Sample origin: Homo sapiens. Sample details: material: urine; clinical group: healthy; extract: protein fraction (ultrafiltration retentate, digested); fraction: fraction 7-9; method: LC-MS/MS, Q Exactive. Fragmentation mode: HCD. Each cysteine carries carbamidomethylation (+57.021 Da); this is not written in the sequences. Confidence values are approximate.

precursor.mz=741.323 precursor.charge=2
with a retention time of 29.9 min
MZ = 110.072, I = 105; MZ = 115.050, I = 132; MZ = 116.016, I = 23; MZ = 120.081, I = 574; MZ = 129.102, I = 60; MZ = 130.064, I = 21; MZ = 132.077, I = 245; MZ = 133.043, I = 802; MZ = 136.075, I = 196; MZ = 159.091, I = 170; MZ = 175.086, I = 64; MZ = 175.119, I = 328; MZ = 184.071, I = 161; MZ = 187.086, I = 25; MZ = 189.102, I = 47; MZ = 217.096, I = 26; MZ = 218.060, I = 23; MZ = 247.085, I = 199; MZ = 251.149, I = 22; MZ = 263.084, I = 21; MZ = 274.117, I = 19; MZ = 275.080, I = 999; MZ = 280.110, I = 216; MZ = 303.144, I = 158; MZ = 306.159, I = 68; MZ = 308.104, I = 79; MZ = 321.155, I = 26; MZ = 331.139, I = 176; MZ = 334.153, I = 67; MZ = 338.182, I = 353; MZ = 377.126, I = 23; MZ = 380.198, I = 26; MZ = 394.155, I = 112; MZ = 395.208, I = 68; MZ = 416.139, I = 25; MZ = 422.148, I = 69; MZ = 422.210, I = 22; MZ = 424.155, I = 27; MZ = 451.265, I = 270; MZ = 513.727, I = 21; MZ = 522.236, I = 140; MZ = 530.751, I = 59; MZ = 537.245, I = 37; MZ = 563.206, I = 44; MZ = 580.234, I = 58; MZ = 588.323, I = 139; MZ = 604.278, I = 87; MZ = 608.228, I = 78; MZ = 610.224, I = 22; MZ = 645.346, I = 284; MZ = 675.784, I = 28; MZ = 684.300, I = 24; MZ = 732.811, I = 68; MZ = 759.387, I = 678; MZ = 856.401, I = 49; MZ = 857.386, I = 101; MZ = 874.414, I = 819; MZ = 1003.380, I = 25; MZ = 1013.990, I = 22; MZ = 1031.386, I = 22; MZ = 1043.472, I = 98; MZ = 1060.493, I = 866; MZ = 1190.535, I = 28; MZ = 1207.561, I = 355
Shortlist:
#1 GGCFWDNGHLYR [firm, 99%]
Mods: only the fixed ones
Monoisotopic mass: 1480.6306 Da
Explained intensity: 86%
Species: Homo sapiens
Observed mass: 1480.631 Da
Order not fixed by the main ion series: none
Fragment ions: 110.072 immonium H | 115.050 b2+ | 120.081 immonium F | 133.043 immonium C(cam) | 136.075 immonium Y | 159.091 immonium W | 175.119 y1+ | 218.060 int. GC | 247.085 a3+ | 251.149 int. HL | 275.080 b3+ | 280.110 int. CF-CO | 306.159 int. FW-CO | 308.104 int. CF | 321.155 y2-NH3+ | 334.153 int. FW | 338.182 y2+ | 380.198 y6++ | 394.155 a4+ | 422.148 b4+ | 424.155 int. DNGH | 451.265 y3+ | 522.236 y8-NH3++ | 530.751 y8++ | 580.234 a5+ | 588.323 y4+ | 608.228 b5+ | 645.346 y5+ | 675.784 y10-NH3++ | 684.300 y10++ | 732.811 parent-NH3++ | 759.387 y6+ | 856.401 y7-H2O+ | 857.386 y7-NH3+ | 874.414 y7+ | 1003.380 a9+ | 1031.386 b9+ | 1043.472 y8-NH3+ | 1060.493 y8+ | 1190.535 y9-NH3+ | 1207.561 y9+